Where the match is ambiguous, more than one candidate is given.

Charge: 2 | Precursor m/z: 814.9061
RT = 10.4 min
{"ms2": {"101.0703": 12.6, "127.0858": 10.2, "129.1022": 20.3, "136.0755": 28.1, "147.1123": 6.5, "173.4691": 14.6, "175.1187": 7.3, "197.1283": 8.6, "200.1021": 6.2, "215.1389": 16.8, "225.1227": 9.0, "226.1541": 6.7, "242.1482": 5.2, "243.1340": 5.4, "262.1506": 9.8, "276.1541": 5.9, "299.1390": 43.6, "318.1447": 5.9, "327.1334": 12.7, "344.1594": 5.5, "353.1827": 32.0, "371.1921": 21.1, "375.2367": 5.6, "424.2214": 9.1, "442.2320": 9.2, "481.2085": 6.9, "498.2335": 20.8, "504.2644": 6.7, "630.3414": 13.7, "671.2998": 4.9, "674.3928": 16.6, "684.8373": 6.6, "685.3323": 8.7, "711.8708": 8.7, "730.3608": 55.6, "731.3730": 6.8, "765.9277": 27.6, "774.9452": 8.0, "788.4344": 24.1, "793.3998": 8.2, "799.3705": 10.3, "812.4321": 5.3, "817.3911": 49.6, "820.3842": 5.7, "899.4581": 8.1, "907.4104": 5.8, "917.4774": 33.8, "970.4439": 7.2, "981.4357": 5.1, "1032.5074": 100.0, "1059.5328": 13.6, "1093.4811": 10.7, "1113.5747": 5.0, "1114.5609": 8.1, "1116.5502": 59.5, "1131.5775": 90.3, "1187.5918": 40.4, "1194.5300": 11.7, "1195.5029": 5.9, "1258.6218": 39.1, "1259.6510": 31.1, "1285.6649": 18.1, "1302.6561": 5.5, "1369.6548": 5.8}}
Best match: ELQAAGK[+114.0429]SPEDLEK
Match probability: 0.99
PTMs: a diglycine remnant of ubiquitin on K7; Elemental formula: C68H113N19O27; Calculated monoisotopic mass: 1627.8053 Da; Error: -4.7 ppm; Matched intensity: 41%; Backbone bonds with an ion: 10 of 13; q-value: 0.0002; Precursor neutral mass: 1627.798 Da
Ions assigned:
1116.5502	y9
730.3608	y6
817.3911	y7
1187.5918	y10
1258.6218	y11
353.1827	b3-H2O
371.1921	b3
129.1022	y1-H2O
215.1389	a2
1059.5328	y8
101.0703	immonium Q
799.3705	y7-H2O
442.2320	b4
424.2214	b4-H2O
225.1227	b2-H2O
685.3323	y12-NH3++
899.4581	b8
504.2644	y4
684.8373	y12-H2O++
147.1123	y1
200.1021	int(AAG)
276.1541	y2
1369.6548	y12-NH3
243.1340	b2
812.4321	b7

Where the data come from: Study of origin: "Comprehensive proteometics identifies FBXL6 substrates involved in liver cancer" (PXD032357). In terms of species, the sample is from Mus musculus. The sample: material: liver tissue; health: hepatocellular carcinoma. The proteins had been digested by trypsin. Tandem mass spectra were obtained on Orbitrap Fusion by means of HCD fragmentation.